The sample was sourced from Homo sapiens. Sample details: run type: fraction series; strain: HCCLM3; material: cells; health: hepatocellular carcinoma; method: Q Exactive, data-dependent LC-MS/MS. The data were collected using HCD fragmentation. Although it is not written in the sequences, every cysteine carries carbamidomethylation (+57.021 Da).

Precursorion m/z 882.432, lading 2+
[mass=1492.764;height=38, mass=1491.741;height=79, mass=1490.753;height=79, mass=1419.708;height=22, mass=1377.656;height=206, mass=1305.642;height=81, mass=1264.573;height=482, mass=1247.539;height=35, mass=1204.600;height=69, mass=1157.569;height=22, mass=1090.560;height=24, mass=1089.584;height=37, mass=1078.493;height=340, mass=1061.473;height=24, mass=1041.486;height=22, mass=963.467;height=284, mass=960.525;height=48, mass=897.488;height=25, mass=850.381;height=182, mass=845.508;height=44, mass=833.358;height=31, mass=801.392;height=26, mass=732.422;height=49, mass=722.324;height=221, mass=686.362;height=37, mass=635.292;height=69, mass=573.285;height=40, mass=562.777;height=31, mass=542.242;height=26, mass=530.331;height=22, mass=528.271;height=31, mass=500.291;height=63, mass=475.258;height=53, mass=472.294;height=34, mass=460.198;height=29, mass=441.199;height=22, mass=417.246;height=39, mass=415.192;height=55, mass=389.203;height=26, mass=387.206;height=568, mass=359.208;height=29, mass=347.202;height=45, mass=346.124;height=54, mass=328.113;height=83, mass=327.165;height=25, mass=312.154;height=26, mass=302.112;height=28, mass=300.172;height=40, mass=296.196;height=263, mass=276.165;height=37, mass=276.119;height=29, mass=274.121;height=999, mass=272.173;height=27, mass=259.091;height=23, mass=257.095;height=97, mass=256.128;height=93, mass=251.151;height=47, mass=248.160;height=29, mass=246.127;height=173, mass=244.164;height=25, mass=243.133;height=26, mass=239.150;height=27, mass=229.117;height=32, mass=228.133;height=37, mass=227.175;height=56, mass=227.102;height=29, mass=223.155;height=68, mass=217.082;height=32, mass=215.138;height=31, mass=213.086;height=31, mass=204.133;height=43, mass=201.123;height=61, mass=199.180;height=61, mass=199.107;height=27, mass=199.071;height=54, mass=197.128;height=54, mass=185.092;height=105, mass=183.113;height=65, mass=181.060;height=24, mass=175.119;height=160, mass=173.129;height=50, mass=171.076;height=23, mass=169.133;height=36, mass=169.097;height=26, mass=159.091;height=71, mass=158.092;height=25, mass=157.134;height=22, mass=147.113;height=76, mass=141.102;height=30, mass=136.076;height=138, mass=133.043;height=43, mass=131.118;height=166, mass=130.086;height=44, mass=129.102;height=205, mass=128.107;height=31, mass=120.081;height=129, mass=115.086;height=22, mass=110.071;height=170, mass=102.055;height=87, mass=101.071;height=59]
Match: ICIIWDLQSCQATR
Match probability: 0.99
Alternative assignments: none
Elemental formula: C75H122N22O23S2
Calculated monoisotopic mass: 1762.8495 Da
From protein: Transducin beta-like protein 3 (TBL3, Q12788)
Organism: Homo sapiens
Measured neutral mass: 1762.849 Da
Order taken from the database: I1-C2
Labelled peaks: {"y1 +R": 175.12, "y2 +T": 276.17, "y3 +A": 347.20, "y4 +Q": 475.26, "y5 +C": 635.29, "y6 +S": 722.32, "y7 +Q": 850.38, "y8 +L": 963.47, "y9 +D": 1078.49, "y10 +W": 1264.57, "y11 +I": 1377.66, "y12 +I": 1490.75, "b2 +IC": 274.12, "b3 +I": 387.21, "b4 +I": 500.29, "b5 +W": 686.36, "b6 +D": 801.39, "y1-NH3": 158.09, "y7-NH3": 833.36, "y9-NH3": 1061.47, "y10-NH3": 1247.54, "a2": 246.13, "a3": 359.21, "a4": 472.29, "int II-CO": 199.18, "int DL-CO": 201.12, "int II": 227.18, "int DL": 229.12, "int IW-CO": 272.17, "int IW": 300.17, "int WD": 302.11, "int CIIW": 573.29, "imm Q": 101.07, "imm C(cam)": 133.04, "imm W": 159.09}